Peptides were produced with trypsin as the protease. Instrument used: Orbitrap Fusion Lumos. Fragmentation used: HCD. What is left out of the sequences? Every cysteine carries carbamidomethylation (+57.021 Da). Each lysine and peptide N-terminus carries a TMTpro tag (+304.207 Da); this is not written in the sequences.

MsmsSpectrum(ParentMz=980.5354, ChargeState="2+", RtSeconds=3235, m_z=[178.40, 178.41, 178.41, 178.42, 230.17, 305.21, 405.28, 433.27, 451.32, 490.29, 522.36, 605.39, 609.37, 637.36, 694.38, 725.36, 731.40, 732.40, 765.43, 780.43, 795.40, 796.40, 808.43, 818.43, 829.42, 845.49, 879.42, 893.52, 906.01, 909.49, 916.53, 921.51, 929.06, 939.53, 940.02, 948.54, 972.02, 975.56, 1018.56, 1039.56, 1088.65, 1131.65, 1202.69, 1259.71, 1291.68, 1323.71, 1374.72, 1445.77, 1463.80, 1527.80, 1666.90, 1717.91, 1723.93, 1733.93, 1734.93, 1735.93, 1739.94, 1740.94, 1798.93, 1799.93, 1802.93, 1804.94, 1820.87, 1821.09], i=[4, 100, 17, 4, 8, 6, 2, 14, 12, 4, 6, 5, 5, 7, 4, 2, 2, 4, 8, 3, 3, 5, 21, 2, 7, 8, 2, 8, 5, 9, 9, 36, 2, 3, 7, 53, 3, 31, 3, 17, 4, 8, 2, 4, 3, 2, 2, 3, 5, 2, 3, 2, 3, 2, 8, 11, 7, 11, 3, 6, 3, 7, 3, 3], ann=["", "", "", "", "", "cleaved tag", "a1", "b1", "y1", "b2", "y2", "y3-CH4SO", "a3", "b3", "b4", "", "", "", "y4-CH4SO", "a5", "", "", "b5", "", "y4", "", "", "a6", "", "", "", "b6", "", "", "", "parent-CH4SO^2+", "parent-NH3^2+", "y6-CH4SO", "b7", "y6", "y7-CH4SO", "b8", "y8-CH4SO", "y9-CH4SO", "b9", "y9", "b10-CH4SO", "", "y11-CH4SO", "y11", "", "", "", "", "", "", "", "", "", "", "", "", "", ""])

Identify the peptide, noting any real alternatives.
QGFGNLPICM[Oxidation]AK
Estimated confidence: very strong

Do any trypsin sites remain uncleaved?
None.

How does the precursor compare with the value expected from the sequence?
The error is -0.2 ppm, given a calculated m/z of 980.5356.

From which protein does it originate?
C-1-tetrahydrofolate synthase, cytoplasmic (MTHFD1, P11586), residues 855 to 866; it is shared, with other genes numbering 1.

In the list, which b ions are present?
b1, b2, b3, b4, b5, b6, b7, b8 and b9.